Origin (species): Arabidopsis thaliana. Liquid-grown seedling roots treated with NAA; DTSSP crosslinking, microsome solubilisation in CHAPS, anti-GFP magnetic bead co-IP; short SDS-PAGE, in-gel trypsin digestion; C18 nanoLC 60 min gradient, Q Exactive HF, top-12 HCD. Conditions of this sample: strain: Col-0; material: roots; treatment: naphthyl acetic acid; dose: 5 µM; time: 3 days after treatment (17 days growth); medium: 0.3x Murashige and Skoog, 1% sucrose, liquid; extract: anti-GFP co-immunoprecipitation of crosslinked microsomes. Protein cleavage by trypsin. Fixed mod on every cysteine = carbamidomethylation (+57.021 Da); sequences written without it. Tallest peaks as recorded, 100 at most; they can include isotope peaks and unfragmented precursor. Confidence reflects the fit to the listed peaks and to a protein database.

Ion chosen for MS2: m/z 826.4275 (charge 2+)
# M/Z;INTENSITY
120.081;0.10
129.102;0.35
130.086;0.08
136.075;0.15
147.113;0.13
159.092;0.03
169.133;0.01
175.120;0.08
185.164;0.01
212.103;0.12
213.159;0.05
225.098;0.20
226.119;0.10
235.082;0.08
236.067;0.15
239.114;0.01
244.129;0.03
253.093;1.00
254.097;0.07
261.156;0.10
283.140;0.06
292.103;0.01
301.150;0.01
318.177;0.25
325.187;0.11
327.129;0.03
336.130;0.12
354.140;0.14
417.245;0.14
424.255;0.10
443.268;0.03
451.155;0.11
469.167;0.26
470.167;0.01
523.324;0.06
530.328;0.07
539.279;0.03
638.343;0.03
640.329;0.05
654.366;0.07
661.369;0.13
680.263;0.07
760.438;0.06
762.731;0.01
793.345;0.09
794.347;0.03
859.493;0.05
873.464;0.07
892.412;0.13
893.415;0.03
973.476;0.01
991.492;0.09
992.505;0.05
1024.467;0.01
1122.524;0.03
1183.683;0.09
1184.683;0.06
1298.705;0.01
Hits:
* DHTDPNIVVMLVGNK: secure, 99%
Elemental formula: C71H118N20O23S | Calculated monoisotopic mass: 1650.8399 Da | Mass error: +0.3 ppm | Intensity explained: 82% | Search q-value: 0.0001 | Source protein: Ras-related protein RABA1d (RABA1D, Q9SN35) | Protein positions: 113-127 | Order taken from the database: D1-H2, P5-N6
Peak identities: 129.10 y1-H2O | 130.09 y1-NH3 | 147.11 y1 | 185.16 internal-IV-CO | 212.10 internal-PN | 213.16 internal-IV | 225.10 a2 | 235.08 b2-H2O | 239.11 internal-HT | 244.13 y2-NH3 | 253.09 b2 | 254.10 b2 M+1 | 261.16 y2 | 301.15 y3-NH3 | 318.18 y3 | 325.19 internal-PNI | 327.13 internal-DPN | 336.13 b3-H2O | 354.14 b3 | 417.25 y4 | 424.26 internal-PNIV | 443.27 internal-IVVM | 451.16 b4-H2O | 469.17 b4 | 470.17 b4 M+1 | 523.32 internal-PNIVV | 530.33 y5 | 654.37 internal-PNIVVM | 661.37 y6 | 680.26 b6 | 760.44 y7 | 793.35 b7 | 794.35 b7 M+1 | 892.41 b8 | 893.42 b8 M+1 | 973.48 b9-H2O | 991.49 b9 | 1122.52 b10 | 1183.68 y11 | 1184.68 y11 M+1 | 1298.71 y12